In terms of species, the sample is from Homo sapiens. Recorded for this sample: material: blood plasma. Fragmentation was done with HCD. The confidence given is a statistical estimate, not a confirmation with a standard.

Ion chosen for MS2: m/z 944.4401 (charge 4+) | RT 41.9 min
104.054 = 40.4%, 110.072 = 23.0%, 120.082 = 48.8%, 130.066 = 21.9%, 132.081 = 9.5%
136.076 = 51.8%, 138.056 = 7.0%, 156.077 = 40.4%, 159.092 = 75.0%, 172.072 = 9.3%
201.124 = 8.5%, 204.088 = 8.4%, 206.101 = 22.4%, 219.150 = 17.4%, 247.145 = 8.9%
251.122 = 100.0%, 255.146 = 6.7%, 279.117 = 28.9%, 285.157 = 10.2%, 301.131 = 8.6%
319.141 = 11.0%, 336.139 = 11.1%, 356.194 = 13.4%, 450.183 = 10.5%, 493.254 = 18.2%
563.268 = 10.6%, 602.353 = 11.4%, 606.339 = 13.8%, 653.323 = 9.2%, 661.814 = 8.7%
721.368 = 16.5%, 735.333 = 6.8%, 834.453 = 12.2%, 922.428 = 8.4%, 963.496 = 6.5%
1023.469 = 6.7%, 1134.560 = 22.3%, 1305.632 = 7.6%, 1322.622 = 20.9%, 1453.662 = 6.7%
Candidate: MFGNLQGLTMHVGDEVNWYLM(ox)GMGNEIDLHTVH (prob. 0.75) / MFGNLQGLTM(ox)HVGDEVNWYLMGMGNEIDLHTVH (prob. 0.20)
Source protein: Ceruloplasmin (CP, P00450)
Precursor neutral mass: 3773.731 Da
Fragment matches for the leading candidate:
104.054 = 40.4% (Imm-M), 110.072 = 23.0% (Imm-H), 120.082 = 48.8% (Imm-F), 130.066 = 21.9% (n/a), 132.081 = 9.5% (n/a)
136.076 = 51.8% (Imm-Y), 138.056 = 7.0% (n/a), 156.077 = 40.4% (y1), 159.092 = 75.0% (Imm-W), 172.072 = 9.3% (int(GN))
201.124 = 8.5% (int(TV)), 204.088 = 8.4% (n/a), 206.101 = 22.4% (n/a), 219.150 = 17.4% (n/a), 247.145 = 8.9% (n/a)
251.122 = 100.0% (a2), 255.146 = 6.7% (y2), 279.117 = 28.9% (b2), 285.157 = 10.2% (int(GNL)), 301.131 = 8.6% (int(NW))
319.141 = 11.0% (int(FGN)), 336.139 = 11.1% (b3), 356.194 = 13.4% (y3), 450.183 = 10.5% (b4), 493.254 = 18.2% (y4)
563.268 = 10.6% (b5), 602.353 = 11.4% (n/a), 606.339 = 13.8% (y5), 653.323 = 9.2% (n/a), 661.814 = 8.7% (y12^2)
721.368 = 16.5% (y6), 735.333 = 6.8% (y13^2), 834.453 = 12.2% (y7), 922.428 = 8.4% (b17^2), 963.496 = 6.5% (y8)
1023.469 = 6.7% (y17^2), 1134.560 = 22.3% (y10), 1305.632 = 7.6% (n/a), 1322.622 = 20.9% (y12), 1453.662 = 6.7% (n/a)